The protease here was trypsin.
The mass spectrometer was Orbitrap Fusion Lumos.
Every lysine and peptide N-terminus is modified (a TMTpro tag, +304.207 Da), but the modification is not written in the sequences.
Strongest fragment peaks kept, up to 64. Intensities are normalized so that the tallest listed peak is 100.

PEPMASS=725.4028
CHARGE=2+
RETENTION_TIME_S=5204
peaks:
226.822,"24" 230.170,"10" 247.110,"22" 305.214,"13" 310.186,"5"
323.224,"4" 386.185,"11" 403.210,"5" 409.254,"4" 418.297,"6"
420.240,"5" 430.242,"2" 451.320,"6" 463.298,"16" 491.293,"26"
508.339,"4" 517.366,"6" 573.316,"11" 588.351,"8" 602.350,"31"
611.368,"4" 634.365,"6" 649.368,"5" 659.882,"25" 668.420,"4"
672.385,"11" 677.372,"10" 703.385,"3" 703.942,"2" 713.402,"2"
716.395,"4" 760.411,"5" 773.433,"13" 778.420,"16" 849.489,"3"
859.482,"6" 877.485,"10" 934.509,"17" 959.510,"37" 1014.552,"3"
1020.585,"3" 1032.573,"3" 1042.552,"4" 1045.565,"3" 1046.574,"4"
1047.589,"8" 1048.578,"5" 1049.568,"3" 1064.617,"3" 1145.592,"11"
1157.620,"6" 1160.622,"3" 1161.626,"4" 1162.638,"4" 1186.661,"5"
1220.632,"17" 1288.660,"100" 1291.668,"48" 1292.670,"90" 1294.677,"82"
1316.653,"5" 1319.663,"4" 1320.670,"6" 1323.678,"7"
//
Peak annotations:
- 247.11: y2
- 403.21: y3
- 573.32: y5
- 672.39: y6
- 773.43: y7
- 959.51: y8
- 491.29: b1
- 677.37: b2
- 778.42: b3
- 877.49: b4
- 934.51: b5
- 1047.59: b6
- 602.35: b7^2+
- 386.19: y3-NH3
- 760.41: b3-H2O
- 859.48: b4-H2O
- 1186.66: b7-NH3
- 463.30: a1
- 849.49: a4
- 716.40: precursor-H2O^2+
- 305.21: intact tag
Interpretation: WWTVGIRPM
Assignment confidence: 99%
Modified residues: only the fixed ones; Precursor mass error: -0.9 ppm; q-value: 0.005; Specificity: one end was not made by the enzyme; Residues whose order the peaks leave open: P8-M9